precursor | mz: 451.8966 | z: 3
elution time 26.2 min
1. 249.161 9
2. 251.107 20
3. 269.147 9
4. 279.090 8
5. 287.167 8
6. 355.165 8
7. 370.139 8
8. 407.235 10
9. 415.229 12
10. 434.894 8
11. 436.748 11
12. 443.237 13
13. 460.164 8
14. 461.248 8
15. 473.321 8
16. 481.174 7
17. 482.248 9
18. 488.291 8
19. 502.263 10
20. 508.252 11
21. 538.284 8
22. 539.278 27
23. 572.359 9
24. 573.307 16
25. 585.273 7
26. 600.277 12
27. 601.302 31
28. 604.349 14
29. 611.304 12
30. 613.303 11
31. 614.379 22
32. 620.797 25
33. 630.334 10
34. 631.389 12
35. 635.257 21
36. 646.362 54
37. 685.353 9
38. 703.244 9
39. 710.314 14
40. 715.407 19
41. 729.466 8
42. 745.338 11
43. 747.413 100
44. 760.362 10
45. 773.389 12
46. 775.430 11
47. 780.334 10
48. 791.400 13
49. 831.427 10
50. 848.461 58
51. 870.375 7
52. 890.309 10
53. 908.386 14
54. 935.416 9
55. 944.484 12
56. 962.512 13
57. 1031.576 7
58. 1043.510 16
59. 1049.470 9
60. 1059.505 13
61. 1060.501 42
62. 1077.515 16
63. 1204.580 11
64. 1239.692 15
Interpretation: LYDNTTGKQWK (confidence 99%)
Bond coverage: 7 of 10; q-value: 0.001; From protein: Protein-glutamine gamma-glutamyltransferase E (TGM3, Q08188); Location: 401-411; Organism: Homo sapiens; Observed mass: 1352.668 Da; Cleavage: one end was not made by the enzyme; Stretches of unproven order: G7-K8, Q9-K11
Annotation: y6 = 747.413, y7 = 848.461, y5 = 646.362, y9-17 = 1060.501, y9^2+ = 539.278, y10^2+ = 620.797, y9 = 1077.515, y8 = 962.512, y3-18 = 443.237, y9-18 = 1059.505, int. TGKQ = 415.229, y8-18 = 944.484, y7-17 = 831.427, a2 = 249.161, y3 = 461.248

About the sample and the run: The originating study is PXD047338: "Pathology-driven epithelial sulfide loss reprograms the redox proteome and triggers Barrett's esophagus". The material is from Homo sapiens. The sample: material: esophageal biopsy. Peptides were generated by digestion with trypsin. Instrument for these spectra: timsTOF Pro 2.